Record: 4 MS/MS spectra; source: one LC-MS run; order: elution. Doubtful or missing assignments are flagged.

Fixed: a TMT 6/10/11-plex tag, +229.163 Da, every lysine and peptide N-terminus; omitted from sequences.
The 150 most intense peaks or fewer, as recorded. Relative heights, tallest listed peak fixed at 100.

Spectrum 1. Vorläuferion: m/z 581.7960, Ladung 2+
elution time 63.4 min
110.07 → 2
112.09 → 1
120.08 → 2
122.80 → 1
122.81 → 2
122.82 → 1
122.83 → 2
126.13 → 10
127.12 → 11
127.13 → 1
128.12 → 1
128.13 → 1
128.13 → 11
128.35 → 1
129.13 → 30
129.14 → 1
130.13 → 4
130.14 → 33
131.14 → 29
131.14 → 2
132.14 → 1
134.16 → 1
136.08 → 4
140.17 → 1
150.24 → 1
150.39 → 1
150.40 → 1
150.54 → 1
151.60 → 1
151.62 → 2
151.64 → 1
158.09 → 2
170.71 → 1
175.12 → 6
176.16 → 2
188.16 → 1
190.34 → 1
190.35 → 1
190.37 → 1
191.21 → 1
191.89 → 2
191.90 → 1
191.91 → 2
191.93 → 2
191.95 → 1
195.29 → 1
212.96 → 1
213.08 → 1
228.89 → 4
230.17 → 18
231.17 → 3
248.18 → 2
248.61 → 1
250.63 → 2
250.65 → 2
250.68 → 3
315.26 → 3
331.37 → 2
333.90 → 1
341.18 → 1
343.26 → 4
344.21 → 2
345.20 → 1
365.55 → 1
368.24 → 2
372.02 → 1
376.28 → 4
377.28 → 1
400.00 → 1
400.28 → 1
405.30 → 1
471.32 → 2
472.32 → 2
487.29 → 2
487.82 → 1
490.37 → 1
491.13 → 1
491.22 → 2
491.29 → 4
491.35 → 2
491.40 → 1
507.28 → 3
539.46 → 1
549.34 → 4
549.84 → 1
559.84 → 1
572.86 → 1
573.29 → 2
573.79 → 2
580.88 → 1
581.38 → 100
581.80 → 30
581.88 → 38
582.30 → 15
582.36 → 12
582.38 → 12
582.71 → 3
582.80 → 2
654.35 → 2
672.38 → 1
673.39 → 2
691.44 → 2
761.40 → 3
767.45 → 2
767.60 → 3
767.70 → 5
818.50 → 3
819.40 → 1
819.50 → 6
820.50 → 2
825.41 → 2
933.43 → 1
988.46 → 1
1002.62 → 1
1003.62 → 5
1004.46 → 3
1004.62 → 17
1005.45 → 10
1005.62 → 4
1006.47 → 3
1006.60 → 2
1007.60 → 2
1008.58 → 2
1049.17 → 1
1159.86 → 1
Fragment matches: 175.12 (y1+), 344.21 (b1+), 507.28 (b2+), 654.35 (b3+), 825.41 (b5+), 158.09 (y1-NH3+), 573.29 (precursor-NH3++), 581.80 (precursor++), 112.09 (imm. R-NH3), 120.08 (imm. F), 136.08 (imm. Y), 230.17 (cleaved tag), 126.13 (tag reporter), 127.12 (tag reporter), 127.13 (tag reporter), 128.13 (tag reporter), 128.13 (tag reporter), 129.13 (tag reporter), 129.14 (tag reporter), 130.13 (tag reporter), 130.14 (tag reporter), 131.14 (tag reporter), 131.14 (tag reporter), 132.14 (tag reporter M+1), 231.17 (cleaved tag M+1), 573.79 (precursor-NH3++ M+1), 582.30 (precursor++ M+1)
Proposed peptide: NYFNGYR
Confidence: uncertain, 45%
Alternative assignments: none of these (uncertain, 55%)

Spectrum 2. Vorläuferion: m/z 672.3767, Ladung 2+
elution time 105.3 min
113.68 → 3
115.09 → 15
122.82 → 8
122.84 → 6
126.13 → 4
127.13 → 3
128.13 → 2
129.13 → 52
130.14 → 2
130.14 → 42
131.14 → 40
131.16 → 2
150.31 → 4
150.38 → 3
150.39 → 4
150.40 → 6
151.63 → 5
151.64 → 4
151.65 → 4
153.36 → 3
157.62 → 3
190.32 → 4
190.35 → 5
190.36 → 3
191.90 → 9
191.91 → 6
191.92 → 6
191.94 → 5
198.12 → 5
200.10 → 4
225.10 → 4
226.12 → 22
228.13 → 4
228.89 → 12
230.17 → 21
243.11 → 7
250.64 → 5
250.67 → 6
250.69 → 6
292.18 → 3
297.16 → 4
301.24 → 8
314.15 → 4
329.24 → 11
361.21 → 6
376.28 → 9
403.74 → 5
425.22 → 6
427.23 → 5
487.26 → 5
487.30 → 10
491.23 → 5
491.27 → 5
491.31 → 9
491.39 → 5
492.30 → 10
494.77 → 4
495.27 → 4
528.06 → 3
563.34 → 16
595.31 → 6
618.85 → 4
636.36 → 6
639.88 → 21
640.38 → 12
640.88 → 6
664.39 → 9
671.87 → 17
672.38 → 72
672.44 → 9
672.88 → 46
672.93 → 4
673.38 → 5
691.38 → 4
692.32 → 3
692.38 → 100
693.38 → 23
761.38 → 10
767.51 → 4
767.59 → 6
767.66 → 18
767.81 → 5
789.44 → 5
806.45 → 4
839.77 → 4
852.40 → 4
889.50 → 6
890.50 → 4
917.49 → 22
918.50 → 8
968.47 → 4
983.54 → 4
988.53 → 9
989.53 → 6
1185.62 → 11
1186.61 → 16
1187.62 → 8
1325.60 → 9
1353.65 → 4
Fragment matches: none
Proposed peptide: none found

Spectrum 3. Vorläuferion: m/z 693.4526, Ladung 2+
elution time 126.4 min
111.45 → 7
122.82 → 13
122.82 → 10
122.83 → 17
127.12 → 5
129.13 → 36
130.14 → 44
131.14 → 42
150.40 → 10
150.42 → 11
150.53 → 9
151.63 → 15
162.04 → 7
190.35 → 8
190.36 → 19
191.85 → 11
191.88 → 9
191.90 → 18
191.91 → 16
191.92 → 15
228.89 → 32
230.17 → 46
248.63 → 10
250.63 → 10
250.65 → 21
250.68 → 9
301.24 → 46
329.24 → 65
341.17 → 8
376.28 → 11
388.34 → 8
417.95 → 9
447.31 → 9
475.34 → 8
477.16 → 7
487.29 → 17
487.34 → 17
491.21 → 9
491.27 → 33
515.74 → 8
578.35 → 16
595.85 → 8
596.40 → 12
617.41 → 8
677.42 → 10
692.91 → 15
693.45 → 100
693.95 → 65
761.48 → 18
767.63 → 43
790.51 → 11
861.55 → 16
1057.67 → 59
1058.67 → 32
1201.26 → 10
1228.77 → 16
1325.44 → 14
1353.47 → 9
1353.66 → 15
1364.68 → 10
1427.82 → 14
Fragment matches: 376.28 (y1+), 447.31 (y2+), 578.35 (y3+), 677.42 (y4+), 790.51 (y5+), 861.55 (y6+), 1057.67 (y8+), 329.24 (b1+), 596.40 (b4+), 301.24 (a1+), 693.45 (precursor++), 230.17 (cleaved tag), 127.12 (tag reporter), 129.13 (tag reporter), 130.14 (tag reporter), 131.14 (tag reporter), 693.95 (precursor++ M+1), 1058.67 (y8+ M+1)
Proposed peptide: VPVAIVMAK
Confidence: secure, 98%
Alternative assignments: nothing close
Error: +1.8 ppm; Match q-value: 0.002

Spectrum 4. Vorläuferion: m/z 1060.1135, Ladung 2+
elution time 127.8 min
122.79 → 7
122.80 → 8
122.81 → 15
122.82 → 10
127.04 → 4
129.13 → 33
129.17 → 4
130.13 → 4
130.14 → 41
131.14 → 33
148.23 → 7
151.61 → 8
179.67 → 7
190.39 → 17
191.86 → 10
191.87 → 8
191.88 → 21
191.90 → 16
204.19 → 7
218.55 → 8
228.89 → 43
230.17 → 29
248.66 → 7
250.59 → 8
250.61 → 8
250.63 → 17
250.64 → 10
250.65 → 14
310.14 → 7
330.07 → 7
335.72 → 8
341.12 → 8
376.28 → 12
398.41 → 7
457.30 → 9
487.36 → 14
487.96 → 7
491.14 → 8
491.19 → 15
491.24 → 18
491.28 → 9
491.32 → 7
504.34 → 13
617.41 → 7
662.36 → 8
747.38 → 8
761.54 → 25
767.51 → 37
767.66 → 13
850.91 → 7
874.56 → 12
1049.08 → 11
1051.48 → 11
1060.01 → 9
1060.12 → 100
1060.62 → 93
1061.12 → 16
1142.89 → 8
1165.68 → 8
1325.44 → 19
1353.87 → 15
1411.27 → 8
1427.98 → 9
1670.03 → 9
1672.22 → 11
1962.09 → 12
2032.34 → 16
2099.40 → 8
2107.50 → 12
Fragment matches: 376.28 (y1+), 504.34 (y2+), 617.41 (y3+), 874.56 (y6+), 1165.68 (y8+), 457.30 (b2+), 1060.12 (precursor++), 230.17 (cleaved tag), 129.13 (tag reporter), 130.13 (tag reporter), 130.14 (tag reporter), 131.14 (tag reporter), 1060.62 (precursor++ M+1), 1061.12 (precursor++ M+2)
Proposed peptide: LNGPETLYQIGSIQK
Confidence: favoured, 70%
Alternative assignments: none of these (outside chance, 30%)

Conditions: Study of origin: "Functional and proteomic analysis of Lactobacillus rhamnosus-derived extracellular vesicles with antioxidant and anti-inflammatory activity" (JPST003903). The biological material was derived from Lacticaseibacillus rhamnosus. Experimental condition: strain: BS-Pro-8 (KCTC 15876BP); material: bacterial vesicles (extracellular vesicles and cell-derived vesicles, pooled); method: TMT 6-plex, nano-LC C18, Orbitrap Exploris 480; tmt channels: extracellular vesicles and cell-derived vesicles. Peptides were generated by digestion with trypsin. Fragmented using HCD.